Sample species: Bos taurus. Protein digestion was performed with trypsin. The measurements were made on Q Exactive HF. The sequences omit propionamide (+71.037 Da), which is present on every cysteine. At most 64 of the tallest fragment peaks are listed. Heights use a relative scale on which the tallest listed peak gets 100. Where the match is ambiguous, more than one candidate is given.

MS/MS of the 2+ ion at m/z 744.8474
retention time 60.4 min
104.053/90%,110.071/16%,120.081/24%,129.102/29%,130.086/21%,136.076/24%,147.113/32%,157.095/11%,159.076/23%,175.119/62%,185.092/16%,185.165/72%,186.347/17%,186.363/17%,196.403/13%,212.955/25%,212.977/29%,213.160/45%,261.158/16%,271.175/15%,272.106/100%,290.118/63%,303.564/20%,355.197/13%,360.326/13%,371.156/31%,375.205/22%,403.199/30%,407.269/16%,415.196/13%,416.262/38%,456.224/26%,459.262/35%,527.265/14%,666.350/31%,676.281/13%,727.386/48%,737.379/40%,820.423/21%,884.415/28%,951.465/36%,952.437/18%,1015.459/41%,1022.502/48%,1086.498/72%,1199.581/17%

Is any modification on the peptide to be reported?
Yes. To be listed: oxidation on M7.

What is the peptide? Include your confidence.
ASMIAMM[+15.9949]AGSDFIK - probable, 95%

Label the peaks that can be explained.
147.11 y(1); 407.27 y(3); 666.35 y(6); 737.38 y(7); 884.42 y(8); 1015.46 y(9); 1086.50 y(10); 1199.58 y(11); 159.08 b(2); 290.12 b(3); 403.20 b(4); 129.10 y(1)-H2O; 130.09 y(1)-NH3; 820.42 y(8)-CH4SO; 951.47 y(9)-CH4SO; 1022.50 y(10)-CH4SO; 272.11 b(3)-H2O; 456.22 b(5)-H2O; 375.21 a(4); 261.16 int. FI; 104.05 imm(M); 120.08 imm(F)

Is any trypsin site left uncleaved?
The peptide contains none.

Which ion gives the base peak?
m/z 272.106 is b(3)-H2O: the first 3 residues (ASM), charge 1+ after loss of water.